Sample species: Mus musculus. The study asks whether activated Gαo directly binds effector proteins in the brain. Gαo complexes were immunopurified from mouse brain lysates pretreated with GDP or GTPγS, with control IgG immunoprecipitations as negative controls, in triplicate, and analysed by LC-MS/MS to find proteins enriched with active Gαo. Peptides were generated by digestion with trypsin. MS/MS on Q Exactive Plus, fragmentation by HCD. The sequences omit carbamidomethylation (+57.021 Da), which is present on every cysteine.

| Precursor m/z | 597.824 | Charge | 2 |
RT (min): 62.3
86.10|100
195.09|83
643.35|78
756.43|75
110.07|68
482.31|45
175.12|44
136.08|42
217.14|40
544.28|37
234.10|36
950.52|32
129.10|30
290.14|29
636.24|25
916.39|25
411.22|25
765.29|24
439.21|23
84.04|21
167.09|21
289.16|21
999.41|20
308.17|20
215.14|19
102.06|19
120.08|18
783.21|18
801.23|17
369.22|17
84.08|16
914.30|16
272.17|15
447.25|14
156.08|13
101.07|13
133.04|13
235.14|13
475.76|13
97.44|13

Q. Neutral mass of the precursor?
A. Computed: 1193.633 Da. Method: (m/z − 1.00728) × 2.

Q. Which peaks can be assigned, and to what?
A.
175.12	y1
272.17	y2
544.28	y5
643.35	y6
756.43	y7
447.25	y8++
950.52	y9
475.76	y9++
439.21	b4
217.14	a2
411.22	a4
167.09	internal GH-CO
195.09	internal GH
308.17	internal LGH
86.10	immonium L/I
110.07	immonium H

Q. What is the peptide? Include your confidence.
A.
- MLGHLVSNAPR [0.99]

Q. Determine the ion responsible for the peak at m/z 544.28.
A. You are looking at y5 at m/z 544.28, which corresponds to the last 5 residues (SNAPR), charge 1+.

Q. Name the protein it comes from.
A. Serine/threonine-protein kinase mTOR (Mtor, Q9JLN9), residues 756 to 766.

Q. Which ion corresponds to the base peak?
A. At m/z 86.10 the ion is immonium L/I, which denotes the immonium ion of leucine or isoleucine.